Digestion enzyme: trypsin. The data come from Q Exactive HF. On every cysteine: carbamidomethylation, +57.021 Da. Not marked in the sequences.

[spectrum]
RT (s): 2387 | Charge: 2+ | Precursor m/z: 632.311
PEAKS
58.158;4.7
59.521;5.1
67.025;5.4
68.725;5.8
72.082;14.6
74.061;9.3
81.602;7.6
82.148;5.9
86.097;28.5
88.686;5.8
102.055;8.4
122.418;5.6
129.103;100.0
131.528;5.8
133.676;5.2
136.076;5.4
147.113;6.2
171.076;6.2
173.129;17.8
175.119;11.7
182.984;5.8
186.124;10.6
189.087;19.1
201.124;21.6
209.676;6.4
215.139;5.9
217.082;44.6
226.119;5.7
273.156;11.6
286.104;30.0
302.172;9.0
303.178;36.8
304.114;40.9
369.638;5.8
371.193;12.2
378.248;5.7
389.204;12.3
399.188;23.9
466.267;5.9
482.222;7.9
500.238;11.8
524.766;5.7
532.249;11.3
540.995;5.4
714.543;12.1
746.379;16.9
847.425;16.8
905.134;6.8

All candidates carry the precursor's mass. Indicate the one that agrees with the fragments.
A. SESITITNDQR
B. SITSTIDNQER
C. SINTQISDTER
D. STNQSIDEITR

A, that is, SESITITNDQR.

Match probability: 99%
Interpreted peaks: {"imm(T)": 74.061, "imm(L/I)": 86.097, "imm(E)": 102.055, "SI-CO internal": 173.129, "y1": 175.119, "a2": 189.087, "SI internal": 201.124, "IT internal": 215.139, "b2": 217.082, "b3-H2O": 286.104, "SIT internal": 302.172, "y2": 303.178, "b3": 304.114, "b4-H2O": 399.188, "b5-H2O": 500.238, "y4": 532.249, "y6": 746.379, "y7": 847.425}